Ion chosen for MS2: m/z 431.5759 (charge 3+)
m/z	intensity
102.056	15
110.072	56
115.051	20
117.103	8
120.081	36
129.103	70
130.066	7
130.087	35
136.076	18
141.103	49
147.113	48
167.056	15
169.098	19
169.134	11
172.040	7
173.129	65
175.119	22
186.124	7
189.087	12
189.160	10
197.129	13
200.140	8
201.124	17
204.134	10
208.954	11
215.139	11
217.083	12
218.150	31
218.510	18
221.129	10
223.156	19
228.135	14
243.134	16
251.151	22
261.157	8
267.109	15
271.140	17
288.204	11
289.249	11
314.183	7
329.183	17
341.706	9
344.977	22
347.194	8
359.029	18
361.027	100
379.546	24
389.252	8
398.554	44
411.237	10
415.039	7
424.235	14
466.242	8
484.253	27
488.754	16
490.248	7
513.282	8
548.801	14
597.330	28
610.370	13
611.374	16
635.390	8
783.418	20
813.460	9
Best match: VPAK(+114.04)WIHEAK (prob. 99%)
Elemental formula: C60H93N17O15; Mass error: +1.7 ppm; Explained intensity: 36%; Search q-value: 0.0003; From protein: Nuclear pore complex protein Nup98-Nup96 (NUP98, P52948); Location: 1611-1620; Species: Homo sapiens; Measured neutral mass: 1291.706 Da; Residues whose order the peaks leave open: W5-I6
Peak annotations: 102.056 (immonium E); 110.072 (immonium H); 129.103 (y1-H2O); 130.087 (y1-NH3); 147.113 (y1); 169.134 (a2); 197.129 (b2); 200.140 (y2-H2O); 201.124 (y2-NH3); 218.150 (y2); 329.183 (y3-H2O); 347.194 (y3); 398.554 (y9³⁺); 411.237 (internal-PAK(+114.04)); 466.242 (y4-H2O); 484.253 (y4); 513.282 (y7²⁺); 548.801 (y8²⁺); 783.418 (y6)

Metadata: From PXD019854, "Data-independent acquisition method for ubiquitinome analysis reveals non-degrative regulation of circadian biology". Sample source (organism): Homo sapiens. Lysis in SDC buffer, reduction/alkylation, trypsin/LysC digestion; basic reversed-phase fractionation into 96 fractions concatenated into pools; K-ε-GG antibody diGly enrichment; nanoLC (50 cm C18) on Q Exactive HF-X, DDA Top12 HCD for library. Conditions of this sample: strain: U2OS; material: cells; treatment: MG132 (proteasome inhibitor); dose: 10 µM; time: 4 h; medium: DMEM with 10% fetal bovine serum; extract: diGly (K-ε-GG) antibody enrichment; fraction: pool P2. The digesting enzyme was trypsin. Fragmentation | HCD.